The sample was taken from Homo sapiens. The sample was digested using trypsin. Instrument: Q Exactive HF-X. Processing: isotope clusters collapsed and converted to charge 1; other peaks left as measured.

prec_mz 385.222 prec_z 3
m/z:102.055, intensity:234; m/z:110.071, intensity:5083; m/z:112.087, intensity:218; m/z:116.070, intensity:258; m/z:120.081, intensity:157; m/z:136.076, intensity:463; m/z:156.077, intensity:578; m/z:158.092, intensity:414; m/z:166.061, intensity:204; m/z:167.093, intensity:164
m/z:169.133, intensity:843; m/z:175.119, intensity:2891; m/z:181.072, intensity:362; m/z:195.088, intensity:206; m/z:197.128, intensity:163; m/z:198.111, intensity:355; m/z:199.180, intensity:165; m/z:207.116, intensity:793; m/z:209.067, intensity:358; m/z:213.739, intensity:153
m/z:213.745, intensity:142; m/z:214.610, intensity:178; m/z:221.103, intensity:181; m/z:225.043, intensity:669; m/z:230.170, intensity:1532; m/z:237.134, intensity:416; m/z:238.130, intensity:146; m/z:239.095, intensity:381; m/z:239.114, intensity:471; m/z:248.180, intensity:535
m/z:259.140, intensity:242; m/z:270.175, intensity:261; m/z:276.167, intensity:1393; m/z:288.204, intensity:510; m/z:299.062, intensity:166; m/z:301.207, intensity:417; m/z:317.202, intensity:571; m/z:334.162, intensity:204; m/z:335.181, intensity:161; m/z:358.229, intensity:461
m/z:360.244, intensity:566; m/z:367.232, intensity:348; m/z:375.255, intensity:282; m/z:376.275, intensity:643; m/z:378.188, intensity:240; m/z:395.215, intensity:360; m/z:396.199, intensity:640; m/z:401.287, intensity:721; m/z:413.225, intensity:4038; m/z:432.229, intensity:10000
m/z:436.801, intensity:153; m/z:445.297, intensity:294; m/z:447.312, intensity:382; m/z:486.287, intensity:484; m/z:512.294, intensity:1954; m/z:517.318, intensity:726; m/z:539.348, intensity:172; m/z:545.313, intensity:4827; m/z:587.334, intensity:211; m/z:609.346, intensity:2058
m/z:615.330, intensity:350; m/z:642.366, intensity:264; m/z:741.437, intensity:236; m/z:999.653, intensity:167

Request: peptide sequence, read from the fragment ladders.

Precursor m/z 385.222 at 3+ works out to 1152.644 Da neutral mass.

The y ladder begins at 19.018 (water plus a proton) and is read from the C-terminus:
y1 175.119: +156.101 = R
y2 276.167: +101.048 = T
y3 413.225: +137.058 = H
y4 512.294: +99.069 = V
y5 609.346: +97.052 = P
Step from the last y ion to MH+: 544.31 = an unread stretch

b series, read from the N-terminus, beginning at a proton (1.007):
b1 317.202: +316.195 = S with the terminal +229.16
b2 432.229: +115.027 = D
b3 545.313: +113.084 = L/I
b4 642.366: +97.053 = P
b5 741.437: +99.071 = V
Last b ion to MH+ minus water: 394.20 = an unread stretch

Sequence matched: [+229.1629]-SDLPVHTR (theoretical mass 1152.645 Da). The steps do not tell L from I, so the letters chosen there are not shown by the ladders.

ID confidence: very high, 99%
Fragment assignments:
175.12: y1 +R
276.17: y2 +T
413.23: y3 +H
207.12: y3^2
512.29: y4 +V
609.35: y5 +P
317.20: b1 +[+229.1629]-S
432.23: b2 +D
545.31: b3 +L
642.37: b4 +P
741.44: b5 +V
158.09: y1-NH3
259.14: y2-NH3
395.22: y3-H2O
396.20: y3-NH3
198.11: y3-H2O^2
517.32: a3
169.13: int(PV-CO)
197.13: int(PV)
221.10: int(HT-H2O)
237.13: int(VH)
239.11: int(HT)
110.07: H immonium
112.09: R-NH3 immonium
230.17: intact tag